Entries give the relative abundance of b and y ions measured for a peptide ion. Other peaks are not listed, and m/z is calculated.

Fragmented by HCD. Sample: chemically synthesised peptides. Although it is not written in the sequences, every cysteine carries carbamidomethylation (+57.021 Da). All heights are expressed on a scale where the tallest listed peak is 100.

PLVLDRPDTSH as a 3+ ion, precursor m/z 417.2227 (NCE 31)
156.08 100 y1
211.14 37 b2
243.11 13 y2
310.21 7 b3
344.16 11 y3
356.67 12 y6 2+
414.19 7 y7 2+
453.76 1 b8 2+
459.18 1 y4
470.73 40 y8 2+
520.26 98 y9 2+
556.24 8 y5
576.80 43 y10 2+
712.34 4 y6
827.36 11 y7
940.45 22 y8
1039.52 3 y9

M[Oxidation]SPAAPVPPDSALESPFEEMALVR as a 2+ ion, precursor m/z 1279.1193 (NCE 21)
474.20 50 b5
670.32 100 b7
944.46 38 y17 2+
1042.52 38 y19 2+
1078.04 12 y20 2+
1162.09 50 y22 2+
1887.92 62 y17

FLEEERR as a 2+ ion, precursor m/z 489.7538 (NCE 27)
175.12 61 y1
261.16 52 b2
295.16 51 y4 2+
331.22 100 y2
359.68 22 y5 2+
390.20 18 b3
416.22 38 y6 2+
460.26 21 y3
519.24 20 b4
589.31 13 y4
648.29 29 b5
718.35 44 y5
804.39 38 b6
831.43 5 y6

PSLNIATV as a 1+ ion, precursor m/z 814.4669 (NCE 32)
185.09 14 b2
219.13 2 y2
290.17 2 y3
298.18 16 b3
412.22 100 b4
525.30 39 b5
596.34 14 b6
697.39 4 b7

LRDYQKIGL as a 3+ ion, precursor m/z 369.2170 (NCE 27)
132.10 25 y1
189.12 23 y2
193.11 10 b3 2+
270.19 18 b2
274.64 1 b4 2+
302.21 11 y3
338.67 1 b5 2+
361.22 1 y6 2+
385.22 100 b3
402.72 7 b6 2+
430.30 72 y4
459.26 8 b7 2+
487.77 37 b8 2+
496.78 25 y8 2+
548.28 36 b4
558.36 12 y5
676.34 28 b5
804.44 8 b6

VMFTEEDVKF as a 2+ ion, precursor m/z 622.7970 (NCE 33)
166.09 10 y1
231.12 63 b2
294.18 48 y2
378.18 9 b3
393.25 24 y3
508.28 9 y4
637.32 16 y5
766.36 28 y6
867.41 55 y7
1014.48 100 y8
1145.52 18 y9

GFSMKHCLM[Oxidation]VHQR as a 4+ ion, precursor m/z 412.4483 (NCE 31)
175.12 41 y1
205.10 25 b2
220.62 23 y3 2+
230.11 7 b6 3+
270.16 5 y4 2+
292.13 7 b3
303.18 36 y2
343.67 9 y5 2+
366.18 20 y8 3+
400.22 11 y6 2+
408.87 23 y9 3+
440.24 73 y3
452.55 20 y10 3+
480.23 23 y7 2+
481.57 100 y11 3+
539.30 43 y4
548.76 80 y8 2+
612.81 27 y9 2+
678.33 2 y10 2+
686.34 14 y5
799.42 9 y6
959.45 9 y7

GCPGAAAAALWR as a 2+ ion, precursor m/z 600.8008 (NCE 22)
218.06 14 b2
361.20 1 y2
443.17 4 b5
474.28 1 y3
492.27 100 y10 2+
514.21 3 b6
545.32 2 y4
585.24 2 b7
616.36 4 y5
687.39 5 y6
758.43 6 y7
829.47 2 y8
886.49 2 y9
983.54 22 y10